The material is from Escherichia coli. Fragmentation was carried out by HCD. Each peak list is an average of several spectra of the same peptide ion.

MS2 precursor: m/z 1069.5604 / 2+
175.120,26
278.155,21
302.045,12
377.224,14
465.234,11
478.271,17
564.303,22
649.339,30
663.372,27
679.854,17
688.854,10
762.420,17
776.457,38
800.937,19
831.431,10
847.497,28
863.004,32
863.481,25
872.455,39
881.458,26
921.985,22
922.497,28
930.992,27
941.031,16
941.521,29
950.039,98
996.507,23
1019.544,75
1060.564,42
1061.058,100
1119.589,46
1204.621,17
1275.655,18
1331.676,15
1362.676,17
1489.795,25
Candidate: RNGHVVIAGDGQATLGNTVMK
Est. probability: 99%
Formula: C89H152N30O29S
Backbone bonds with an ion: 14 of 20
Source protein: ATP-dependent protease subunit HslV (hslV, P0A7B8)
Residues: 9-29
Order taken from the database: R1-H4, G9-D10, G11-Q12, G16-N17
Identified fragments: 1061.058 (parent-NH3++) | 1019.544 (b10) | 1119.589 (y11) | 1060.564 (parent-H2O++) | 872.455 (b18-H2O++) | 776.457 (b7) | 649.339 (y6) | 847.497 (b8) | 922.497 (b19-H2O++ M+1) | 930.992 (b19++) | 663.372 (b6) | 881.458 (b18++) | 1489.795 (b15) | 996.507 (b20++) | 564.303 (b5) | 921.985 (b19-H2O++) | 278.155 (y2) | 1275.655 (b13) | 1362.676 (y14) | 762.420 (y7) | 1204.621 (b12) | 679.854 (b14-H2O++) | 478.271 (y4) | 377.224 (y3) | 465.234 (b4) | 688.854 (b14++)